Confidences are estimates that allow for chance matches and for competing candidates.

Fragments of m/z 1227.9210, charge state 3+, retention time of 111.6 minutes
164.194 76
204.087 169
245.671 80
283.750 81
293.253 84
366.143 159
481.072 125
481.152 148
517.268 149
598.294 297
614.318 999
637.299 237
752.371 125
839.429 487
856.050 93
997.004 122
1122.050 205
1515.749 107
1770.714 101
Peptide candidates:
* TGDAGPVGPP(ox)GPP(ox)GPPGPPGPPSGGFDFSFLPQPP(ox)QEK (10%)
* TGDAGPVGPP(ox)GPPGPP(ox)GPPGPPSGGFDFSFLPQPP(ox)QEK (10%)
* TGDAGPVGPP(ox)GPPGPPGPP(ox)GPPSGGFDFSFLPQPP(ox)QEK (10%)
Positional isomers that this scan does not fully resolve.
Measured neutral mass: 3680.741 Da
Peak annotations (first sequence):
  517.268 y4+
  598.294 b7+
  614.318 y5+
  637.299 b8-H2O+
  752.371 b9+
  839.429 y7+

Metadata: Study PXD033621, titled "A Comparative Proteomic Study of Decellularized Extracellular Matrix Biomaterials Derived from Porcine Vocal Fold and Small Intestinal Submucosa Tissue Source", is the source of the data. Species sampled: Sus scrofa. Sample conditions: material: vocal fold; treatment: decellularized. Protease for the digest: trypsin. Acquired on Orbitrap Fusion.